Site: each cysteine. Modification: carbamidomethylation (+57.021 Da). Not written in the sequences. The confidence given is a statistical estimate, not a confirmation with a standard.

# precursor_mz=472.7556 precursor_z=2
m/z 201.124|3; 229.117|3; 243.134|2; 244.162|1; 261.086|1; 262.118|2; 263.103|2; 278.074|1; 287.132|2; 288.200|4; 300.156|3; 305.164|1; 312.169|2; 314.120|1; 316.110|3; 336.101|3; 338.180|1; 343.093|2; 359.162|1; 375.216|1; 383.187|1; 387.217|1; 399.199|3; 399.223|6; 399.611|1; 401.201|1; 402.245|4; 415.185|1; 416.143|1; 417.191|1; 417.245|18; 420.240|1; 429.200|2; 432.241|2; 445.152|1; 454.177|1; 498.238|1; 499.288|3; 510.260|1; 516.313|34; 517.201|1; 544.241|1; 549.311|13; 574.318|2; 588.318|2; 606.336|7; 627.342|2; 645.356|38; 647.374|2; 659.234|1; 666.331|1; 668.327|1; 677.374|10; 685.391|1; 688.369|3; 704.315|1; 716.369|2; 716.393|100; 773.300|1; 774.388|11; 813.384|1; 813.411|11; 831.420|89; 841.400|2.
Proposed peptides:
#1 IDAEVIER (low)
#2 LDAEVIER (low)
Fragment assignments (best match): 201.124 = a2+ | 229.117 = b2+ | 243.134 = internal IE | 287.132 = y2-NH3+ | 300.156 = b3+ | 401.201 = a4+ | 415.185 = internal DAEV | 417.245 = y3+ | 429.200 = b4+ | 499.288 = y4-NH3+ | 510.260 = b5-H2O+ | 516.313 = y4+ | 627.342 = y5-H2O+ | 645.356 = y5+ | 716.393 = y6+ | 813.411 = y7-H2O+ | 831.420 = y7+

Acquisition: The analysed material came from Caulobacter vibrioides NA1000. Protease used: trypsin. Acquisition was done on timsTOF Pro.